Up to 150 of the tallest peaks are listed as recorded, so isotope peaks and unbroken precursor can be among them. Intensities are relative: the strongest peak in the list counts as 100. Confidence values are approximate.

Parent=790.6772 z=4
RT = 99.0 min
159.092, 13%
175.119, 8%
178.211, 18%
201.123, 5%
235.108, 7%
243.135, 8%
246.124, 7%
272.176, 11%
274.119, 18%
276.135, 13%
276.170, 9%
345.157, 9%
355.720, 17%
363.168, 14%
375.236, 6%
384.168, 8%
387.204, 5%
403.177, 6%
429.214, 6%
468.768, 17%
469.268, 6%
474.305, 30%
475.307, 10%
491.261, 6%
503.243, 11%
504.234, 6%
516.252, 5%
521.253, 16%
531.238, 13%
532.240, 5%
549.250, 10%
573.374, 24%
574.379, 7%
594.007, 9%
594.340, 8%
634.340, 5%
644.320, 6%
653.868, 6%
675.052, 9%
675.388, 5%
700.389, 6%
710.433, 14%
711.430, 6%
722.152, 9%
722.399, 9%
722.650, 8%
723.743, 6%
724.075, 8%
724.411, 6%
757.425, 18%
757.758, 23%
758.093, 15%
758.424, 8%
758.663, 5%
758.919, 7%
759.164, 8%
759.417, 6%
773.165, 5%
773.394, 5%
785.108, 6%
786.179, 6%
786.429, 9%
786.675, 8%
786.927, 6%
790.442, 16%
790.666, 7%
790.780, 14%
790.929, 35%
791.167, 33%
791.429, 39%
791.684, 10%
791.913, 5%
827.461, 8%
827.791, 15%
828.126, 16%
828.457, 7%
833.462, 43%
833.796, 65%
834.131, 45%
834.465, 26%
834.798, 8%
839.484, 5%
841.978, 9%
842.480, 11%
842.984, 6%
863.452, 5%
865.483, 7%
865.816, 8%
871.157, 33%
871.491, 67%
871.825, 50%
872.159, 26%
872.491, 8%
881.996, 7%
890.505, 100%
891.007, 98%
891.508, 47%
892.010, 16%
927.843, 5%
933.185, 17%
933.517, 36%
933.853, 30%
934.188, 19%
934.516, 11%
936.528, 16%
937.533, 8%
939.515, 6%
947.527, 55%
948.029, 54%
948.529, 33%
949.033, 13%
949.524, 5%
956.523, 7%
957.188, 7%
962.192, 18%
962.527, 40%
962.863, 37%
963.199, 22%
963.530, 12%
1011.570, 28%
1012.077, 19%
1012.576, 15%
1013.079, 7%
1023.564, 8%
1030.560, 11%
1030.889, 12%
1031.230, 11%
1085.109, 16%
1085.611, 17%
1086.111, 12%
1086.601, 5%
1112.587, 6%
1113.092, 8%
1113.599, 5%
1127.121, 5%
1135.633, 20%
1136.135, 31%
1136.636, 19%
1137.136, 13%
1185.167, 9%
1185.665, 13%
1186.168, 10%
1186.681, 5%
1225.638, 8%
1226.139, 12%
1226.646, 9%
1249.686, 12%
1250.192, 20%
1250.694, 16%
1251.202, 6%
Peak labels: imm W at 159.092, y1 at 175.119, int. VT at 201.123, int. FS at 235.108, int. IE at 243.135, int. SW-CO at 246.124, int. SW at 274.119, b3 at 276.135, y2 at 276.170, b4-H2O at 345.157, y6++ at 355.720, b4 at 363.168, y3 at 375.236, int. SWI at 387.204, int. WIE at 429.214, y8++ at 468.768, y8++ 13C at 469.268, y4 at 474.305, y4 13C at 475.307, int. TFKN at 491.261, a5 at 521.253, b5-H2O at 531.238, b5-H2O 13C at 532.240, b5 at 549.250, y5 at 573.374, y5 13C at 574.379, y16+++ at 594.007, y16+++ 13C at 594.340, b6-H2O at 644.320, y6 at 710.433, y19+++ at 723.743, y19+++ 13C at 724.075, y19+++ 13C2 at 724.411, y20+++ at 757.425, y20+++ 13C at 757.758, y20+++ 13C2 at 758.093, y20+++ 13C3 at 758.424, y26++++ at 758.663, y26++++ 13C at 758.919, y26++++ 13C2 at 759.164, y26++++ 13C3 at 759.417, prec-H2O++++ at 786.179, prec-NH3++++ at 786.429, prec-NH3++++ 13C at 786.675, prec-NH3++++ 13C2 at 786.927, y22+++ at 833.462, y22+++ 13C at 833.796, y22+++ 13C2 at 834.131, y22+++ 13C3 at 834.465, y7 at 839.484, y15++ at 841.978, y15++ 13C at 842.480, y15++ 13C2 at 842.984, y23+++ at 871.157, y23+++ 13C at 871.491, y23+++ 13C2 at 871.825, y23+++ 13C3 at 872.159, y16-NH3++ at 881.996, y16++ at 890.505, y16++ 13C at 891.007, y16++ 13C2 at 891.508, y16++ 13C3 at 892.010, y24+++ at 933.185, y24+++ 13C at 933.517, y24+++ 13C2 at 933.853, y24+++ 13C3 at 934.188, y8 at 936.528, y8 13C at 937.533, y17++ at 947.527, y17++ 13C at 948.029, y17++ 13C2 at 948.529, y17++ 13C3 at 949.033, b26+++ at 962.192, b26+++ 13C at 962.527, b26+++ 13C2 at 962.863, b26+++ 13C3 at 963.199, y18++ at 1011.570, y18++ 13C at 1012.077, y18++ 13C2 at 1012.576, y18++ 13C3 at 1013.079, y9 at 1023.564, y19++ at 1085.109, y19++ 13C at 1085.611, y19++ 13C2 at 1086.111, b20++ at 1112.587, b20++ 13C at 1113.092, b20++ 13C2 at 1113.599, y20-NH3++ at 1127.121, y20++ at 1135.633, y20++ 13C at 1136.135, y20++ 13C2 at 1136.636, y20++ 13C3 at 1137.136, y21++ at 1185.167, y21++ 13C at 1185.665, y21++ 13C2 at 1186.168, b22++ at 1225.638, b22++ 13C at 1226.139, b22++ 13C2 at 1226.646, y22++ at 1249.686, y22++ 13C at 1250.192, y22++ 13C2 at 1250.694, y22++ 13C3 at 1251.202
Candidates:
1. AGFSWIEVTFKNPPVRVHASPEHVVVTR (very strong, 99%)
Monoisotopic mass: 3158.6778 Da
Error: +0.6 ppm
Matched intensity: 79%
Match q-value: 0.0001
Order not shown by the fragments: A1-G2, P14-A19

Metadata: Sample organism: Macaca mulatta. Sample details: material: depleted plasma; health: cortical injury of primary motor cortex; time: 14 days after injury (before second infusion). The digestion used trypsin. Instrument = Orbitrap Fusion Lumos; fragmentation = HCD.